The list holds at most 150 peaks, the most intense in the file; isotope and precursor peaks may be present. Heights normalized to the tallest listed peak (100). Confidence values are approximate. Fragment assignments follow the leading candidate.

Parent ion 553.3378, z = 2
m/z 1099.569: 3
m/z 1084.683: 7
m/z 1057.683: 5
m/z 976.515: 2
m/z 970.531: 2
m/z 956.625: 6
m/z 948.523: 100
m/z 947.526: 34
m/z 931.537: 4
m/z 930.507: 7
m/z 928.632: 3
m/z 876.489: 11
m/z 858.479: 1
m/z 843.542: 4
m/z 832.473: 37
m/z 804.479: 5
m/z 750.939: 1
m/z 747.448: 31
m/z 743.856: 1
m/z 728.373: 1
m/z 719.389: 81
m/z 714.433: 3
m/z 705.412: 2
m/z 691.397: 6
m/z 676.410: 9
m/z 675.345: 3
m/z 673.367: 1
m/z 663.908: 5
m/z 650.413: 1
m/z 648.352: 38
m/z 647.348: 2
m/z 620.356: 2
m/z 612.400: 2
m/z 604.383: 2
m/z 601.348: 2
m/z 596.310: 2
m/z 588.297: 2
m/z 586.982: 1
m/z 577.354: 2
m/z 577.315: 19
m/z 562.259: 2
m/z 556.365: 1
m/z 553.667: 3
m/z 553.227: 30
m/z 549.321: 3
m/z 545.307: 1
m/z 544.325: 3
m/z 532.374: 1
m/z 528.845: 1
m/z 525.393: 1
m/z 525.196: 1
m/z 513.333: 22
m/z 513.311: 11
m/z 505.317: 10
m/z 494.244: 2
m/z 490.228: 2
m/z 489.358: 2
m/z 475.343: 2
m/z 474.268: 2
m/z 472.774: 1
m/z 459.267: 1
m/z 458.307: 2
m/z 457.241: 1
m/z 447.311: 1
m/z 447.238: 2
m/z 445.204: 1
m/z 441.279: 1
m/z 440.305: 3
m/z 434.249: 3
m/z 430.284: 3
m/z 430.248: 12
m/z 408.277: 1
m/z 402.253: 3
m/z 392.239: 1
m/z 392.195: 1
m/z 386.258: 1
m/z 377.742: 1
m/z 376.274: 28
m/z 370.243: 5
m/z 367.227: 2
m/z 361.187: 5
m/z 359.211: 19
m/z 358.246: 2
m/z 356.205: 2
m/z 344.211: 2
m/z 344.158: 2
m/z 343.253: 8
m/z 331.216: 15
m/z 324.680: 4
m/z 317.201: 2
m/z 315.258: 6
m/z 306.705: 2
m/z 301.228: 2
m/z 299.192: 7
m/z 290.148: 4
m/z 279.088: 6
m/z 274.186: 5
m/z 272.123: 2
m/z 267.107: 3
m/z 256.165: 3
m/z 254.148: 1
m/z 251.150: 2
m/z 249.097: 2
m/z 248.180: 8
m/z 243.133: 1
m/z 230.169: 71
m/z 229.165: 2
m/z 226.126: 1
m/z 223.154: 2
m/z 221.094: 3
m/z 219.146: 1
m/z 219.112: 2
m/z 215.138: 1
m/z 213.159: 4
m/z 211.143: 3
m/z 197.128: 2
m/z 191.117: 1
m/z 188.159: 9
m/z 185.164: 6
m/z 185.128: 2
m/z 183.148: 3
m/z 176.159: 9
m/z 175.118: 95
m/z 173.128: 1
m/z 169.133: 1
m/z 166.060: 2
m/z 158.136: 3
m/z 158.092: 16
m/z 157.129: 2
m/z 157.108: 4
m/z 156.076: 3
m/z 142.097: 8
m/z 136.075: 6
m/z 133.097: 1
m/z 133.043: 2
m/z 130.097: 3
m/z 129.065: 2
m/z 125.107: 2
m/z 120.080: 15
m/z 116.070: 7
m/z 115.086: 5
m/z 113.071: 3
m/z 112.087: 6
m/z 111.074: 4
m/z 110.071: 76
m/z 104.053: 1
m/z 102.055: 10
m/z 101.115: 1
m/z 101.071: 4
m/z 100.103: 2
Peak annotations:
imm. E	102.055
imm. R-NH3	112.087
imm. F	120.080
y1-H2O	157.108
y1-NH3	158.092
y1	175.118
intact tag	230.169
int. AAL	256.165
y2	274.186
int. AFA	290.148
a1	331.216
b1	359.211
int. AFAA	361.187
y3-NH3	370.243
a2	402.253
b2	430.248
y4-NH3	441.279
y4	458.307
parent-H2O(2+)	544.325
a3	549.321
b3	577.315
a4	620.356
b4	648.352
y6	676.410
a5	691.397
b5	719.389
y7	747.448
a6	804.479
b6	832.473
b7	931.537
Proposed sequence: [TMT6plex]-EAFAALVR (90%)
Mods: a TMT 6/10/11-plex tag on the N-terminus; Calculated monoisotopic mass: 1104.6494 Da; Share of listed intensity explained: 46%; Bonds covered: 7 of 7; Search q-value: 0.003; Residues the ladder does not order: none

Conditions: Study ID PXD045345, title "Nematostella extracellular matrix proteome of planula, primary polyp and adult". Source species: Nematostella vectensis. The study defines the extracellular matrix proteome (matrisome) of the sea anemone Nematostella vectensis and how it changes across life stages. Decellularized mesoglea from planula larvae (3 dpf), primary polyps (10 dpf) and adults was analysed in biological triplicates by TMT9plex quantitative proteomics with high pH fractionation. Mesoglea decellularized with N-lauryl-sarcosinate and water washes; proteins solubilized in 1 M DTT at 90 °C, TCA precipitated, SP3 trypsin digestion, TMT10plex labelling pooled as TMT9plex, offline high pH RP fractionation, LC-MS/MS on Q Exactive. Sample conditions: material: decellularized mesoglea (extracellular matrix). The protease used was trypsin. Analysis was carried out on Q Exactive.